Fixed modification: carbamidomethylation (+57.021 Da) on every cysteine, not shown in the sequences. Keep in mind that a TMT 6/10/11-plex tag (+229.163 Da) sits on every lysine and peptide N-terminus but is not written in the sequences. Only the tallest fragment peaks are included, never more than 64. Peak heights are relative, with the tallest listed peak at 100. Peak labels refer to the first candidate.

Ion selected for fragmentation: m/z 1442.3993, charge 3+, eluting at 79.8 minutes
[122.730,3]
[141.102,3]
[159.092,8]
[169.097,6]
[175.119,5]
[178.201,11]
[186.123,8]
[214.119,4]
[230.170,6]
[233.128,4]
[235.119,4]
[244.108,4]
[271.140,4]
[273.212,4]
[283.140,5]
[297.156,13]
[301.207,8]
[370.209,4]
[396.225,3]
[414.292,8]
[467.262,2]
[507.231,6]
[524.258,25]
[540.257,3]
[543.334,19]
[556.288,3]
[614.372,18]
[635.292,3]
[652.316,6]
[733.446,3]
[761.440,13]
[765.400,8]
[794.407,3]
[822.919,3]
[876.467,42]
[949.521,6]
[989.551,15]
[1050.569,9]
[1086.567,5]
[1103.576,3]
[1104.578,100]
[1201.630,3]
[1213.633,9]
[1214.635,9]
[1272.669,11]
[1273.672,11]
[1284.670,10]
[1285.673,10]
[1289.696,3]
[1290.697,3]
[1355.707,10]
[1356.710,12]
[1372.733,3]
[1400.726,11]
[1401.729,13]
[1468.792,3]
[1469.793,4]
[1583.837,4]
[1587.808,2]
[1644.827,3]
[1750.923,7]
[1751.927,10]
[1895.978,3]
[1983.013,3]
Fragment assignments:
m/z 141.102: internal PA-CO
m/z 159.092: imm(W)
m/z 169.097: internal PA
m/z 175.119: y1+
m/z 186.123: internal VN-CO
m/z 214.119: internal VN
m/z 230.170: tag ion
m/z 235.119: internal PH
m/z 244.108: internal WG
m/z 271.140: internal GVN
m/z 273.212: a1+
m/z 283.140: internal PAN
m/z 297.156: internal PAQ
m/z 301.207: b1+
m/z 370.209: internal GVNV
m/z 396.225: internal PANL
m/z 414.292: b2+
m/z 467.262: internal PANLA
m/z 507.231: y4-NH3+
m/z 524.258: y4+
m/z 540.257: internal PAQWG
m/z 543.334: b3+
m/z 614.372: b4+
m/z 635.292: y5-NH3+
m/z 652.316: y5+
m/z 733.446: a5+
m/z 761.440: b5+
m/z 765.400: y6+
m/z 876.467: b6+
m/z 949.521: y8+
m/z 989.551: b7+
m/z 1050.569: y9+
m/z 1086.567: b8-H2O+
m/z 1104.578: b8+
m/z 1201.630: b9+
m/z 1213.633: y10+
m/z 1214.635: y10+ M+1
m/z 1272.669: b10+
m/z 1273.672: b10+ M+1
m/z 1284.670: y11+
m/z 1285.673: y11+ M+1
m/z 1355.707: y12+
m/z 1356.710: y12+ M+1
m/z 1372.733: a11+
m/z 1400.726: b11+
m/z 1401.729: b11+ M+1
m/z 1468.792: y13+
m/z 1469.793: y13+ M+1
m/z 1750.923: y16+
m/z 1751.927: y16+ M+1
Interpretation: ALEAFDLDPAQWGVNVQPYSGSPANLAAYTALLQPHDR 0.99
Modifications: only the fixed ones; Elemental formula: C193[13C]4H295N50[15N]O59; Calculated mass: 4324.1756 Da; Share of listed intensity explained: 91%; Backbone bonds with an ion: 22 of 37; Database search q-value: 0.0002; Precursor neutral mass: 4324.176 Da; Order not fixed by the main ion series: W12-S22, P23-N25, A31-L32, P35-D37

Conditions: In terms of species, the sample is from Mus musculus. Experimental condition: run type: fraction series; material: liver; genotype: Hlcs floxed; time: 24 h fasted; tmt mix: eGFP-injected control and iCre-injected Hlcs liver knockout; fraction: 10. Digested with trypsin. Mass spectrometer Orbitrap Fusion Lumos, fragmentation HCD.